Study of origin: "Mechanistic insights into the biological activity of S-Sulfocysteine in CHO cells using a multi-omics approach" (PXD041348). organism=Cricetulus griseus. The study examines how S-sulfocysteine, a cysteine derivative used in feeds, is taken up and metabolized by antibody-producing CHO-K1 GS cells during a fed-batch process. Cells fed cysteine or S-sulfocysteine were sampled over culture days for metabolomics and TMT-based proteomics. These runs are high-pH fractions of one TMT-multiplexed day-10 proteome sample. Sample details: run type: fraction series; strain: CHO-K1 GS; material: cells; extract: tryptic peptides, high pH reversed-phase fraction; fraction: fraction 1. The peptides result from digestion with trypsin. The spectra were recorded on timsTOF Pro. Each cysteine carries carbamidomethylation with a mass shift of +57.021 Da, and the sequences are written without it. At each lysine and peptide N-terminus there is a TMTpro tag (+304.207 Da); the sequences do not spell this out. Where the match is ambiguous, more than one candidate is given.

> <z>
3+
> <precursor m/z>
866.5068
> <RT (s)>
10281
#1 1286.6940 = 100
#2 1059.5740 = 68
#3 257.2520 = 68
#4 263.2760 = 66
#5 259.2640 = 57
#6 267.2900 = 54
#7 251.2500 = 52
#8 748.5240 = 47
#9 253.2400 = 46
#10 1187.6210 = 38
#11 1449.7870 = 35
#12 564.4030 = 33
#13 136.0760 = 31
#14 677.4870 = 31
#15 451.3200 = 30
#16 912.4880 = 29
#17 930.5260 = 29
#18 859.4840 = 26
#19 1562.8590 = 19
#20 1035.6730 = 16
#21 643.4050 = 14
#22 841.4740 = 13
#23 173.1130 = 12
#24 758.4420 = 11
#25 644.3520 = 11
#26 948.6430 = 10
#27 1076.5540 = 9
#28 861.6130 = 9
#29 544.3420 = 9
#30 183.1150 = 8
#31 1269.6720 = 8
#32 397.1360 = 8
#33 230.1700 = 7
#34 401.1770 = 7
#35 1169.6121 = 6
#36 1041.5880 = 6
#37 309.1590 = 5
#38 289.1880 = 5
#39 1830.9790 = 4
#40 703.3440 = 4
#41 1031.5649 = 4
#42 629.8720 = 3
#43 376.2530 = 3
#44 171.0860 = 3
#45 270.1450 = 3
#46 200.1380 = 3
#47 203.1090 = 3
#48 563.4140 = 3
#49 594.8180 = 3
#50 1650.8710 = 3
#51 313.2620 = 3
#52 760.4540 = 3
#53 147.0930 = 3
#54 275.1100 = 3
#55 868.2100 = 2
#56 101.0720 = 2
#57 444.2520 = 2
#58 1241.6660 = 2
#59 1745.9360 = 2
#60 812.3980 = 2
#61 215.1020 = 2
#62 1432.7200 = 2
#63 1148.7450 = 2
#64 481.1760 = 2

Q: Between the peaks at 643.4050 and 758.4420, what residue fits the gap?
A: The gap comes to 115.0370. The residue that fits is aspartate (D), residue mass 115.0269.

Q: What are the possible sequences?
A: APAVDTAEQVYISSLALLK
Probability: 99%
Other candidates: nothing close

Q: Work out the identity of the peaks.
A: 101.0720: immonium Q | 136.0760: immonium Y | 215.1020: int. VD | 376.2530: b1 | 451.3200: y1 | 544.3420: b3 | 564.4030: y2 | 643.4050: b4 | 677.4870: y3 | 748.5240: y4 | 758.4420: b5 | 841.4740: b6-18 | 859.4840: b6 | 861.6130: y5 | 930.5260: b7 | 948.6430: y6 | 1031.5649: a8 | 1035.6730: y7 | 1059.5740: b8 | 1148.7450: y8 | 1169.6121: b9-18 | 1187.6210: b9 | 1269.6720: b10-17 | 1286.6940: b10 | 1432.7200: b11-17 | 1562.8590: b12

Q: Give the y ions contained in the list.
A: y1, y2, y3, y4, y5, y6, y7 and y8.